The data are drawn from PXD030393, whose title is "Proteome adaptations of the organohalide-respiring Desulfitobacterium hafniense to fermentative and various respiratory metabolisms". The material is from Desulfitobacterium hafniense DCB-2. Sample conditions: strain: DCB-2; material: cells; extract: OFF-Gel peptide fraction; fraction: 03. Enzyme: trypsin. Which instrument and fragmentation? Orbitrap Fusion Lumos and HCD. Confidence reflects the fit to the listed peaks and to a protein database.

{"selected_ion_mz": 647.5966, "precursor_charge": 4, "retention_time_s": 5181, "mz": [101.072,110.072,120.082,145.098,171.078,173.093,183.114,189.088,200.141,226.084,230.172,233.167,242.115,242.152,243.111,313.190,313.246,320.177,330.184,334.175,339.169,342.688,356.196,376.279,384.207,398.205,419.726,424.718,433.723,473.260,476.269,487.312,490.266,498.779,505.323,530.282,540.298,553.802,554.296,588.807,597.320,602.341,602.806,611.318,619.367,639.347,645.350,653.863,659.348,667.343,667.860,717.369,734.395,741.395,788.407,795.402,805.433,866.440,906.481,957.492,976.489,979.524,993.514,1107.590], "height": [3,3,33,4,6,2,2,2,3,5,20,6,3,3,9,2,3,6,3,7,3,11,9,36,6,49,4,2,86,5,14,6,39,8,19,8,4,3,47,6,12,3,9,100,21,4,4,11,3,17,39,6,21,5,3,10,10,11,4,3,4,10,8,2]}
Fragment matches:
ion	m/z
y1	376.279
y2	505.323
y3	619.367
y4	734.395
y5	805.433
y6	906.481
y7	993.514
y8^2+	553.802
b2	473.260
b3	530.282
b4	667.343
b4^2+	334.175
b5	795.402
b5^2+	398.205
b6	866.440
b6^2+	433.723
b7	979.524
b7^2+	490.266
b8	1107.590
b8^2+	554.296
b9^2+	611.318
b10^2+	667.860
b11^2+	741.395
y2-18	487.312
y3-17	602.341
y4-17	717.369
y5-17	788.407
y7-17	976.489
b6-18^2+	424.718
b9-17^2+	602.806
b10-17^2+	659.348
a4	639.347
int. TA-28	145.098
int. ST-18	171.078
int. TA	173.093
int. ST	189.088
int. IQ	242.152
int. QN	243.111
int. QAI	313.190
int. IQN	356.196
Imm-Q	101.072
Imm-H	110.072
Imm-F	120.082
cleaved tag	230.172
Sequence: (tmt)-NEGHQAIQNIFISTADNEK(tmt)
Match probability: 99%
Mods: a TMT 6/10/11-plex tag on the N-terminus and a TMT 6/10/11-plex tag on K19 | Elemental formula: C106[13C]8H181N29[15N]2O37 | Calculated mass: 2586.3444 Da | Mass error: +5.0 ppm | Backbone bonds with an ion: 17 of 18 | Organism: Desulfitobacterium hafniense | Residues whose order the peaks leave open: N1-E2